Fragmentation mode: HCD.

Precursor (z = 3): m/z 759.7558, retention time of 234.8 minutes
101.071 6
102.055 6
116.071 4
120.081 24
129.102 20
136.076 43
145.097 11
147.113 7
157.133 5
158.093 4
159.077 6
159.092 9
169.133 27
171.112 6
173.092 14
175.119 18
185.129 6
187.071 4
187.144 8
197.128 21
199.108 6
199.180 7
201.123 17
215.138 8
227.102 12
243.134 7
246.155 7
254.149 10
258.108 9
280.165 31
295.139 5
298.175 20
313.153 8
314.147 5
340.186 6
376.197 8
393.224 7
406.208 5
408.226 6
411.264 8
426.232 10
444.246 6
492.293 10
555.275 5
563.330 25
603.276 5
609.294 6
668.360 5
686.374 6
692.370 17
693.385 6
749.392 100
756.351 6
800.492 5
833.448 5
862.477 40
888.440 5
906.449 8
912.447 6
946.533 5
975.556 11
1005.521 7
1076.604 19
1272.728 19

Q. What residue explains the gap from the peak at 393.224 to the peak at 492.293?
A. The residue matching the gap of 99.069 is valine (V), residue mass 99.068.

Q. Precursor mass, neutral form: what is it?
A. 2276.246 Da; that is (m/z − 1.00728) times 3.

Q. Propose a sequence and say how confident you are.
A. TAISALEYGVPVTLIGEAVFAR
Conf.: near certain, 99%

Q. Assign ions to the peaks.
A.
175.119	y1+
246.155	y2+
393.224	y3+
492.293	y4+
563.330	y5+
692.370	y6+
749.392	y7+
862.477	y8+
975.556	y9+
1076.604	y10+
1272.728	y12+
173.092	b2+
444.246	b5+
686.374	b7+
906.449	b9+
1005.521	b10+
158.093	y1-NH3+
376.197	y3-NH3+
426.232	b5-H2O+
668.360	b7-H2O+
888.440	b9-H2O+
145.097	a2+
157.133	AI-CO internal
159.077	SA internal
169.133	VP-CO internal
171.112	IG internal
185.129	AI internal
187.071	GE internal
187.144	TL-CO internal
197.128	VP internal
201.123	IS internal
215.138	TL internal
243.134	LE internal
254.149	GVP internal
258.108	GEA internal
280.165	PVT-H2O internal
298.175	PVT internal
102.055	imm E
120.081	imm F
136.076	imm Y

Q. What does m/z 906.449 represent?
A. The identity of the m/z 906.449 peak is b9+: the first 9 residues (TAISALEYG), charge 1+.

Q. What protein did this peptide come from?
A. 6-phosphogluconate dehydrogenase, decarboxylating (PGD, P52209), residues 267 to 288.